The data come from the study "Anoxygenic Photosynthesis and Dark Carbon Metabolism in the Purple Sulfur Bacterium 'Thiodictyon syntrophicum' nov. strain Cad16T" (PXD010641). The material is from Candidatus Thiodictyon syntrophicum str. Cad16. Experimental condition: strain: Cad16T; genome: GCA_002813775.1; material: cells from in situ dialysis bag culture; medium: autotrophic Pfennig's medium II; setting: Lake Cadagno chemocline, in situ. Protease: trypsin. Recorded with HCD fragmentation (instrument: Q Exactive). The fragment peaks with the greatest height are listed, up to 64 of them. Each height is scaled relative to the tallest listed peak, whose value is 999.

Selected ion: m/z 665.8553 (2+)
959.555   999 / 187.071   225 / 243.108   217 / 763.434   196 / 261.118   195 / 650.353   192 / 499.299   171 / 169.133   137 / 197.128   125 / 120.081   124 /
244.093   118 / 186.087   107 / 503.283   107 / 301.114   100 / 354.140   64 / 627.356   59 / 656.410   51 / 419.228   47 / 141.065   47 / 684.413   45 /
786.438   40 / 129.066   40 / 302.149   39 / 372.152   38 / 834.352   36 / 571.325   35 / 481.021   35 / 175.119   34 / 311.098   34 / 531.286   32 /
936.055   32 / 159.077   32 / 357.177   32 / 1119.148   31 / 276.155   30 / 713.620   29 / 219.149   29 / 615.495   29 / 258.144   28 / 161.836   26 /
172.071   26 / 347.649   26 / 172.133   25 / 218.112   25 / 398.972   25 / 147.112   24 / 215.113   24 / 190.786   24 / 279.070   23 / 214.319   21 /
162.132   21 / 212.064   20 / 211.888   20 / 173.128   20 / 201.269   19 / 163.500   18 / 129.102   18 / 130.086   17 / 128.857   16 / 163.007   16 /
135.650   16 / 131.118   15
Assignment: ADGQPVLFGGIEK
Confidence: firm, 99%
Mods: none
Formula: C60H95N15O19
Calculated monoisotopic mass: 1329.6929 Da
Explained intensity: 62%
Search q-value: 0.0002
Organism: Candidatus Thiodictyon
Precursor neutral mass: 1329.696 Da
Stretches of unproven order: A1-D2, P5-V6, G9-I11
Peak labels: {"120.08": "Imm-F", "129.10": "y1-H2O", "130.09": "y1-NH3", "147.11": "y1", "159.08": "a2", "169.13": "int. PV-CO", "186.09": "int. GQ", "187.07": "b2", "197.13": "int. PV", "244.09": "b3", "258.14": "y2-H2O", "276.16": "y2", "301.11": "int. DGQ", "354.14": "b4-H2O", "357.18": "int. GGIE", "372.15": "b4", "503.28": "y5", "571.33": "int. PVLFGG", "650.35": "y6", "763.43": "y7", "959.56": "y9"}